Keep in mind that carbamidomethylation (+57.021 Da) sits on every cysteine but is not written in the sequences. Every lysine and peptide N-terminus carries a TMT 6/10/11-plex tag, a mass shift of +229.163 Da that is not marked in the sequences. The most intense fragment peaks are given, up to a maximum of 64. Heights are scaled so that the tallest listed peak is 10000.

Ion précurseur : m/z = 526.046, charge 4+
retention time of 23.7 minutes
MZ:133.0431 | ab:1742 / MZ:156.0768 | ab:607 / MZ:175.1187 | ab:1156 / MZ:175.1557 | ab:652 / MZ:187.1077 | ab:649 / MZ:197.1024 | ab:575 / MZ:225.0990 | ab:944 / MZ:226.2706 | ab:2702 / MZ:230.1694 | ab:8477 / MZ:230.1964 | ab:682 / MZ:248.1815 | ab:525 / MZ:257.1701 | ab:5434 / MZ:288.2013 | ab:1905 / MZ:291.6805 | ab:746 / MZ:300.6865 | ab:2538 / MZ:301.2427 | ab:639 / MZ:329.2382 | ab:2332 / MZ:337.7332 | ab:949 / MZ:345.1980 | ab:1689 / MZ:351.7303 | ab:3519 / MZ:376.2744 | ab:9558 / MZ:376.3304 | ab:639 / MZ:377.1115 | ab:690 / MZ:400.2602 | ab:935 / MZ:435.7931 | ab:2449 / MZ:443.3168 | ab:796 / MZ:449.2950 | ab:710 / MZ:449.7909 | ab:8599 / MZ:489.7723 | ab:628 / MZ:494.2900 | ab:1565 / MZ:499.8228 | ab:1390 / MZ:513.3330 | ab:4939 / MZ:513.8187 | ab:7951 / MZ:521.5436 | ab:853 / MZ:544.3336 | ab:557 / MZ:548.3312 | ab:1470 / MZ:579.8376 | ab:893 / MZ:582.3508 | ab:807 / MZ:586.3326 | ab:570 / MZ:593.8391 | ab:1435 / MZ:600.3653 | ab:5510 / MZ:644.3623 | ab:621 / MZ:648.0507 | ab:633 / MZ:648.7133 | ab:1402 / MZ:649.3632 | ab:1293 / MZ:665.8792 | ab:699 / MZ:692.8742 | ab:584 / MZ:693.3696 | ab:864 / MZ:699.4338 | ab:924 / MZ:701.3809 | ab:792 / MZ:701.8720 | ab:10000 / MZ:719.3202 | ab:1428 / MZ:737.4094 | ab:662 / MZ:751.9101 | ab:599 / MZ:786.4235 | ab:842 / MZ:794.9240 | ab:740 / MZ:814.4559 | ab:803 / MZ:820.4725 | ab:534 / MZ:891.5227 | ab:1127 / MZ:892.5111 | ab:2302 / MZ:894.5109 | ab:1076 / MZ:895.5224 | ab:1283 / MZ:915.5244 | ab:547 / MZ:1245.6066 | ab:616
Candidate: DKPVQCTDVSHK
Confidence: 99%
Competing matches: none
Chemical formula: C82[13C]12H156N21[15N]3O27S
Intensity explained: 68%
Bond coverage: 11 of 11
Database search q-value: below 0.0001
Taxon: Homo sapiens
Measured neutral mass: 2100.155 Da
Residues the ladder does not order: none
Fragment ions: 133.04 is imm(C(cam)); 187.11 is VS internal; 197.10 is SH-CO internal; 225.10 is SH internal; 230.17 is intact tag; 257.17 is y2 2+; 291.68 is y3-H2O 2+; 300.69 is y3 2+; 345.20 is b1; 351.73 is b2 2+; 376.27 is y1; 377.11 is CTD internal; 400.26 is b3 2+; 449.79 is b4 2+; 513.33 is y2; 513.82 is b5 2+; 521.54 is p-H2O 4+; 582.35 is y3-H2O; 586.33 is y11 3+; 593.84 is b6 2+; 600.37 is y3; 644.36 is b7 2+; 692.87 is b8-H2O 2+; 693.37 is b8-H2O 2+ isotope; 699.43 is y4; 701.87 is b8 2+; 794.92 is b10 2+; 814.46 is y5

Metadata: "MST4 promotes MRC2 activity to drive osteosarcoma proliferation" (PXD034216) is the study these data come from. In terms of species, the sample is from Homo sapiens. The sample: strain: SaOS-2; material: osteosarcoma cells; tmt mix: MST4 overexpression and empty vector control, three replicates each. The protease here was trypsin. Which instrument and fragmentation? Orbitrap Fusion and HCD.